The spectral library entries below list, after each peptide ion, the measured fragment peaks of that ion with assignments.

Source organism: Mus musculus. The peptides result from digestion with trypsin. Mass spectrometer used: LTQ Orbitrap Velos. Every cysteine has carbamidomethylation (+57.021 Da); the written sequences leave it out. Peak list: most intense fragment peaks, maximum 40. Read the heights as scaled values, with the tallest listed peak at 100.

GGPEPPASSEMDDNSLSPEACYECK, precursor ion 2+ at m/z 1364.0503
	199.1066  7.1 (internal-PE-CO)
	212.1032  17.3 (b3+)
	227.1030  23.9 (internal-PE)
	266.1506  12.5 (internal-PPA)
	307.1433  36.3 (y2+)
	313.1512  12.8 (a4+)
	324.1586  14.8
	341.1451  13.0 (b4+)
	353.1826  8.8 (internal-PPAS)
	418.1739  12.3 (y3-H2O+)
	436.1859  12.9 (y3+)
	438.2009  14.5 (b5+)
	569.2549  7.9 (internal-PPASSE)
	599.2542  21.2 (y4+)
	606.2872  20.4 (b7+)
	693.3224  15.6 (b8+)
	700.3055  8.1
	759.2791  31.9 (y5+)
	815.3240  17.4
	830.3195  27.1 (y6+)
	930.3487  17.1
	940.5209  8.3
	1038.3989  7.1 (y8-H2O+)
	1044.3928  6.1
	1056.4122  100.0 (y8+)
	1143.4435  53.7 (y9+)
	1184.9700  17.8 (y21-H2O++)
	1185.9515  7.7
	1193.9777  93.3 (y21++)
	1244.5221  6.6
	1256.5277  9.9 (y10+)
	1315.4226  7.7
	1319.6201  6.7
	1331.5421  15.5
	1343.5482  9.7 (y11+)
	1345.6012  13.7
	1362.1276  6.7
	1457.5983  10.7 (y12+)
	1488.2175  6.0
	1572.6226  7.7 (y13+)
Confidence: very high, 99%

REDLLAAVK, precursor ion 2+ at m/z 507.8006
	104.0528  29.6
	113.0711  7.0
	129.0661  8.2
	129.1024  32.4 (y1-H2O+)
	130.0864  30.0 (y1-NH3+)
	136.0759  10.4
	147.1130  51.6 (y1+)
	159.0920  8.8
	161.0747  6.5
	189.0694  5.0
	233.0959  5.3
	246.1816  19.5 (y2+)
	257.1611  10.2
	258.1452  18.7
	260.1066  5.0
	261.0908  8.0
	275.1717  16.1
	292.1294  8.8
	316.1293  7.2
	317.2184  6.3 (y3+)
	318.1120  4.9
	322.1561  5.0
	349.6962  10.4 (b6++)
	401.1784  13.7 (b3+)
	438.2354  23.8
	514.2629  12.2 (b4+)
	624.3149  25.5
	627.3467  24.5 (b5+)
	670.3891  7.8 (a6+)
	698.3834  56.0 (b6+)
	735.3472  9.6
	736.3414  5.1
	741.4254  26.3 (a7+)
	752.3936  5.9 (b7-NH3+)
	753.3563  25.3
	769.4214  100.0 (b7+)
	840.4947  29.2 (a8+)
	868.4888  25.5 (b8+)
	884.3947  5.8
	941.4191  13.7
Confidence: very high, 99%

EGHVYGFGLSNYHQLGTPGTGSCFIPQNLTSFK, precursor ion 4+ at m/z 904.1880
	110.0715  4.0 (imm. H)
	120.0809  26.4 (imm. F)
	133.0431  9.1 (imm. C(cam))
	226.1196  4.2 (internal-PQ)
	313.1502  3.5 (internal-GTPG)
	324.1304  12.5 (b3+)
	340.1628  4.4 (internal-PQN)
	381.2152  3.4 (y3+)
	382.1742  4.0
	417.2115  3.6
	423.1985  13.0 (b4+)
	453.2464  5.9 (internal-IPQN)
	467.7535  28.4 (y8++)
	482.2630  7.2 (y4+)
	524.2888  3.5 (y9++)
	554.2974  3.5 (internal-PQNLT)
	586.2629  7.1 (b5+)
	629.3276  6.0
	709.3895  6.8 (y6+)
	790.3494  4.0 (b7+)
	795.3583  4.0 (b14++)
	837.4538  4.1 (y7+)
	851.9034  4.3 (b15++)
	880.4174  3.8 (b16++)
	893.9158  4.7
	902.4301  63.9
	908.9232  4.6
	913.4125  4.6
	921.9341  15.2 (b17-H2O++)
	930.9384  20.4 (b17++)
	934.4995  100.0 (y8+)
	1047.5898  8.2 (y9+)
	1049.9933  3.6 (b20-NH3++)
	1121.5210  6.2 (b22-H2O++)
	1130.5229  3.4 (b22++)
	1156.0363  3.7
	1165.0486  3.8
	1194.6642  6.4 (y10+)
	1275.5966  3.7 (y23-NH3++)
	1284.0952  4.2 (b24++)
Confidence: very high, 99%